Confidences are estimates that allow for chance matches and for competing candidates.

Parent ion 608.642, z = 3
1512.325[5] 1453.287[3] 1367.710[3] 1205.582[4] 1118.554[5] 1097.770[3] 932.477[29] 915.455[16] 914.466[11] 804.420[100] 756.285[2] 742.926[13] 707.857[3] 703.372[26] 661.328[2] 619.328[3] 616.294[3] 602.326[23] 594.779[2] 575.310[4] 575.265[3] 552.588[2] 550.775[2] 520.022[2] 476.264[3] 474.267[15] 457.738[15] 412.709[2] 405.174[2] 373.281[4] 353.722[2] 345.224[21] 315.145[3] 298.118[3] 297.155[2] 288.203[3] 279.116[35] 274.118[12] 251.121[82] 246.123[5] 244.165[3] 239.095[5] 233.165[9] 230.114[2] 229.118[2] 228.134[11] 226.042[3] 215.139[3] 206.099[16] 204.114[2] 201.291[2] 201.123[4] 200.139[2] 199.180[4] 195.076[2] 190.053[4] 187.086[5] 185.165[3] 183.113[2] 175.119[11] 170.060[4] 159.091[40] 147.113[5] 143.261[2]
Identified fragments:
- 175.119: y1 +R
- 288.203: y2 +L
- 345.224: y3 +G
- 474.267: y4 +E
- 602.326: y5 +Q
- 703.372: y6 +T
- 804.420: y7 +T
- 932.477: y8 +Q
- 1118.554: y9 +W
- 1205.582: y10 +S
- 279.116: b2 +MF
- 619.328: b6
- 914.466: y8-H2O
- 915.455: y8-NH3
- 457.738: y8-H2O++
- 550.775: y9-H2O++
- 594.779: y10-NH3++
- 707.857: y13-H2O++
- 251.121: a2
- 183.113: int. LS-H2O
- 201.123: int. LS
- 228.134: int. IGG
- 230.114: int. QT
- 246.123: int. SW-CO
- 274.118: int. SW
- 315.145: int. WQ
- 159.091: W immonium
Proposed sequence: MFIGGLSWQTTQEGLR
Probability correct: 99%
Modifications: none | Molecular formula: C81H126N22O24S | Calculated monoisotopic mass: 1822.9036 Da | Matched intensity: 78% | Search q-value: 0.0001 | Precursor neutral mass: 1822.904 Da | Residues the ladder does not order: M1-F2, I3-L6

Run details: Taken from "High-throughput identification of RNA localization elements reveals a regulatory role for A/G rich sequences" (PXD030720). The analysed material came from Mus musculus. Conditions of this sample: material: RNA pull-down eluate from differentiated neuronal cell lysate; extract: desthiobiotinylated RNA affinity purification. Proteins were cut into peptides with trypsin. For these measurements the instrument was Q Exactive HF. Where isotope peaks gave a fragment's charge, it was converted to its singly charged m/z.